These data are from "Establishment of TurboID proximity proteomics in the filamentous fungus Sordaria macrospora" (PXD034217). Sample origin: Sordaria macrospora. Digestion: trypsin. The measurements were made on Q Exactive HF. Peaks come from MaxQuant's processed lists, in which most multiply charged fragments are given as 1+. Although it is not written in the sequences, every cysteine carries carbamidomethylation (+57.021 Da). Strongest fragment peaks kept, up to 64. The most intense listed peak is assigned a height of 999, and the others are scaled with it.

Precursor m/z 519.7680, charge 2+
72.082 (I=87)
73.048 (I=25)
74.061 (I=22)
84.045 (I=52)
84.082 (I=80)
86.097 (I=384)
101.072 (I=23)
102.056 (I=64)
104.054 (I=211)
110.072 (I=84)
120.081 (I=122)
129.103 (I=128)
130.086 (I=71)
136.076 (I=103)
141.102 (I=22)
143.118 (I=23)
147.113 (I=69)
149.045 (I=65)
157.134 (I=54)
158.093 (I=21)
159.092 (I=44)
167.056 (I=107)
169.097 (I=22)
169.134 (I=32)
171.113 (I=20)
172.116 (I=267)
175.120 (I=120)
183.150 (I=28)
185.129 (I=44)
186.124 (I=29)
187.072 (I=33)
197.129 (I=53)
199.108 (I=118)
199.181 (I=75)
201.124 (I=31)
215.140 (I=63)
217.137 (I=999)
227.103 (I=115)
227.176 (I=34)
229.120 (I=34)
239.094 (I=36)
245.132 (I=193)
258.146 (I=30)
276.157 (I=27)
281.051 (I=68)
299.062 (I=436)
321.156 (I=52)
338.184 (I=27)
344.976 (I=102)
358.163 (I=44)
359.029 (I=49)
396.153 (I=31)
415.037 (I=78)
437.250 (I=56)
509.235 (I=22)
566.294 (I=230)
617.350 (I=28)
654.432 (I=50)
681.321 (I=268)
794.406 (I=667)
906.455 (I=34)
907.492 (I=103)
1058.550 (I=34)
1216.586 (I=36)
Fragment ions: 175.120 (y1+), 338.184 (y2+), 437.250 (y3+), 566.294 (y4+), 681.321 (y5+), 794.406 (y6+), 907.492 (y7+), 245.132 (b2+), 158.093 (y1-NH3+), 321.156 (y2-NH3+), 217.137 (a2+), 199.181 (internal-IL-CO), 201.124 (internal-LD-CO), 227.176 (internal-IL), 229.120 (internal-LD), 358.163 (internal-LDE), 72.082 (imm. V), 84.045 (imm. E-H2O), 86.097 (imm. L/I), 102.056 (imm. E), 104.054 (imm. M), 136.076 (imm. Y)
Peptide call: MILDEVYR, probability 0.99
Elemental formula: C46H75N11O14S
Calculated mass: 1037.5216 Da
Mass error: -0.1 ppm
Share of listed intensity explained: 58%
Bonds covered: 7 of 7
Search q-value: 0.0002
Source protein: Mitogen-activated protein kinase (mak1, A0A8S8ZXR9)
Residues: 346-353
Organism: Sordaria macrospora
Residues whose order the peaks leave open: none